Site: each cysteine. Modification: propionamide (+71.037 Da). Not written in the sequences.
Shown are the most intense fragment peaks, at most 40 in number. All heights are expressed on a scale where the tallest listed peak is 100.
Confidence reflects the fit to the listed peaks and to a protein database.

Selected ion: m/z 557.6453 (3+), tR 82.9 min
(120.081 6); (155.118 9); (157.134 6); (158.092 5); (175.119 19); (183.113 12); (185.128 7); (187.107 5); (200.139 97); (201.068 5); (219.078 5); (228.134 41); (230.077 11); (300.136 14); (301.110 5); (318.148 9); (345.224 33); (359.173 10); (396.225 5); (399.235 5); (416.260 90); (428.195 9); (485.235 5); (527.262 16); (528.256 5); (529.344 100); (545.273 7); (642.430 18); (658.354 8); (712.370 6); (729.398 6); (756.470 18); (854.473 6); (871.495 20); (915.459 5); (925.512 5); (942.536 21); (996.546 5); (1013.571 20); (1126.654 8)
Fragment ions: 175.119: y1+ | 345.224: y3+ | 416.260: y4+ | 529.344: y5+ | 642.430: y6+ | 756.470: y7+ | 871.495: y8+ | 942.536: y9+ | 1013.571: y10+ | 1126.654: y11+ | 228.134: b2+ | 359.173: b3+ | 545.273: b5+ | 658.354: b6+ | 729.398: b7+ | 915.459: b9+ | 158.092: y1-NH3+ | 399.235: y4-NH3+ | 854.473: y8-NH3+ | 925.512: y9-NH3+ | 996.546: y10-NH3+ | 428.195: b4-H2O+ | 527.262: b5-H2O+ | 712.370: b7-NH3+ | 200.139: a2+ | 157.134: internal LA-CO | 185.128: internal LA | 187.107: internal SV | 201.068: internal MS-H2O | 219.078: internal MS | 230.077: internal DN | 300.136: internal MSV-H2O | 318.148: internal MSV
Top hit: NIMSVLAADNLLAGLR
Conf.: 99%
Runners-up: none
Elemental formula: C72H127N21O22S | Precursor mass error: -2.7 ppm | Intensity explained: 93% | Protein's organism: Bos taurus | Order taken from the database: N1-I2, S4-V5, G14-L15

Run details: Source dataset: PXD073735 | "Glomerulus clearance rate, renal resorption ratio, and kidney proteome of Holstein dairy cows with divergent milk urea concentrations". Species of origin: Bos taurus. Experimental condition: strain: German Holstein; material: kidney cortex and medulla; medium: total mixed ration, 15% crude protein. Protein cleavage by trypsin. The instrument was Q Exactive HF.